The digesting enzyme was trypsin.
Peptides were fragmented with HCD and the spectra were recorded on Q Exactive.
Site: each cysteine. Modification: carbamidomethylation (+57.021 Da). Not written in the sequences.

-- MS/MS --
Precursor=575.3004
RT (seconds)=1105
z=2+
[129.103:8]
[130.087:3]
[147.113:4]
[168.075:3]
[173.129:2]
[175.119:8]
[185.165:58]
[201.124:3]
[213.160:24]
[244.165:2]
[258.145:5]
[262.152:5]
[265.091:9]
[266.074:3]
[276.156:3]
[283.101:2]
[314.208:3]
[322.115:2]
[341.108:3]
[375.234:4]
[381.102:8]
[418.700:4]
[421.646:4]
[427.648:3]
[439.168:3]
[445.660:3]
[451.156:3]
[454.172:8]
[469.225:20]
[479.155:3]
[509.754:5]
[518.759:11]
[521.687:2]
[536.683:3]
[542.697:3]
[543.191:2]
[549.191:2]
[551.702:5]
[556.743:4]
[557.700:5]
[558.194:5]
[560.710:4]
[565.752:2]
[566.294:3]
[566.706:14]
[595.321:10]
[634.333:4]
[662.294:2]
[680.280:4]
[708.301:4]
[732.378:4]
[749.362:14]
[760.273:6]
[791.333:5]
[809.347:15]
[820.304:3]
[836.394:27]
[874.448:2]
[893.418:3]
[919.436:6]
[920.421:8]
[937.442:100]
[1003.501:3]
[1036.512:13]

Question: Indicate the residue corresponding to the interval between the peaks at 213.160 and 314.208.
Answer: The separation is 101.048, consistent with threonine (T) at residue mass 101.048.

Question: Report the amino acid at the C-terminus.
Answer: K (lysine).

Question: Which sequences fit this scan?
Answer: {"IVTSGMREEK": "99%"}

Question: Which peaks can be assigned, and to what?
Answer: y(1)-H2O 129.103 | y(1)-NH3 130.087 | y(1) 147.113 | internal VT-CO 173.129 | a(2) 185.165 | internal VT 201.124 | b(2) 213.160 | y(2)-H2O 258.145 | y(2) 276.156 | b(3) 314.208 | y(7)++ 418.700 | y(8)++ 469.225 | y(9)-H2O++ 509.754 | y(9)++ 518.759 | p-H2O++ 566.294 | y(6) 749.362 | y(7) 836.394 | b(8) 874.448 | y(8)-H2O 919.436 | y(8)-NH3 920.421 | y(8) 937.442 | y(9) 1036.512

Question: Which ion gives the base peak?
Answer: Ion y(8) is the peak at m/z 937.442: the last 8 residues (TSGMREEK), charge 1+.